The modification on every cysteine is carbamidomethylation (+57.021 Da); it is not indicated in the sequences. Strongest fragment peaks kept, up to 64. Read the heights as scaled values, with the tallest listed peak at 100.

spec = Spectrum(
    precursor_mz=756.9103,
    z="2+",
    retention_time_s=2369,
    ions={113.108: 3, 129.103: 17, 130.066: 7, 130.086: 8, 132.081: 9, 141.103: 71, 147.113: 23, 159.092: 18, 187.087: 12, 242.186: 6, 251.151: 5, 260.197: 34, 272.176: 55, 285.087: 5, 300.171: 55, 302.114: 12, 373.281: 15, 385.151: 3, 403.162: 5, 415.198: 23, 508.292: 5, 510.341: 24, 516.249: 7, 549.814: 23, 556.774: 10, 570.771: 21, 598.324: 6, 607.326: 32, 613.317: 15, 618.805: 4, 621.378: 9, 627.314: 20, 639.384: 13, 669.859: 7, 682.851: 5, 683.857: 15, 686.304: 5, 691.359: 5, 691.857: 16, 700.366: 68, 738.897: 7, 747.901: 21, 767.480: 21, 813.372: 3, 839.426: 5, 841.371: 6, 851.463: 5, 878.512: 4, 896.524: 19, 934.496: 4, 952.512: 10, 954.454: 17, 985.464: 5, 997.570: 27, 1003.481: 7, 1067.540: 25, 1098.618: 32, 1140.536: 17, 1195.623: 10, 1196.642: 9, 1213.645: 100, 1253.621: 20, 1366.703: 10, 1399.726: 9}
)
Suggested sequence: IWDTTQ(+0.98)KEHLLK
How sure: 99%
Formula: C69H109N17O21; Precursor error: +5.1 ppm; Intensity explained: 77%; Backbone bonds with an ion: 11 of 11; Source protein: WD repeat-containing protein 1 (WDR1, O75083); Location: 84-95; Species: Homo sapiens; Precursor neutral mass: 1511.806 Da; Residues whose order the peaks leave open: none
Fragment assignments:
- y(1), 147.113
- y(2), 260.197
- y(3), 373.281
- y(4), 510.341
- y(5), 639.384
- y(6), 767.480
- y(7), 896.524
- y(8), 997.570
- y(9), 1098.618
- y(9) 2+, 549.814
- y(10), 1213.645
- y(10) 2+, 607.326
- y(11), 1399.726
- y(11) 2+, 700.366
- b(2), 300.171
- b(3), 415.198
- b(4), 516.249
- b(8), 1003.481
- b(9), 1140.536
- b(9) 2+, 570.771
- b(10), 1253.621
- b(10) 2+, 627.314
- b(11), 1366.703
- b(11) 2+, 683.857
- y(1)-H2O, 129.103
- y(1)-NH3, 130.086
- y(2)-H2O, 242.186
- y(5)-H2O, 621.378
- y(7)-H2O, 878.512
- y(10)-H2O 2+, 598.324
- y(11)-H2O 2+, 691.359
- y(11)-NH3 2+, 691.857
- b(8)-H2O, 985.464
- b(10)-NH3 2+, 618.805
- a(2), 272.176
- precursor-H2O 2+, 747.901
- internal HL, 251.151
- internal WD, 302.114
- internal WDT-H2O, 385.151
- internal WDT, 403.162
- internal KEHL, 508.292
- imm W, 159.092

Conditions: The sample is from Homo sapiens. enzyme=trypsin. Fragmentation type: HCD.